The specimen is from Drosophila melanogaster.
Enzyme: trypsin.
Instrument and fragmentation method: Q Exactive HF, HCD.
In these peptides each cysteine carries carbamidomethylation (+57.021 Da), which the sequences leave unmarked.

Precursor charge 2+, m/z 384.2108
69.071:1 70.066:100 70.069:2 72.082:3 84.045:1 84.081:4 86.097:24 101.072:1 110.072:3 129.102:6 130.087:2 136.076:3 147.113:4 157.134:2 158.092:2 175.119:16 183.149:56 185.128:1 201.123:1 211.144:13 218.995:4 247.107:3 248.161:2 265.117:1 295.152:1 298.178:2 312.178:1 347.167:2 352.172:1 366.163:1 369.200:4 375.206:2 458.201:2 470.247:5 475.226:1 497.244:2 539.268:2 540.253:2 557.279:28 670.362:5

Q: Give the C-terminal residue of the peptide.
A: R, that is, arginine.

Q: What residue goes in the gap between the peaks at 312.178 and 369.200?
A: A residue mass of 57.021, that of glycine (G), matches the observed gap of 57.022.

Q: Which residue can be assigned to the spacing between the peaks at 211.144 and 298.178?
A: The match is serine (S): gap 87.034, residue mass 87.032.

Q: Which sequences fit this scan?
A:
* PLSTGHR [confident]

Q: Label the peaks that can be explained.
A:
70.066: immonium P
183.149: a2
557.279: y5
86.097: immonium L/I
175.119: y1
211.144: b2
470.247: y4
670.362: y6
369.200: y3
110.072: immonium H
540.253: y5-NH3
298.178: b3
539.268: y5-H2O
158.092: y1-NH3
375.206: p-H2O(2+)
295.152: y2-NH3
312.178: y2
201.123: LS internal
352.172: y3-NH3

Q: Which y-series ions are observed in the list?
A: y1, y2, y3, y4, y5 and y6.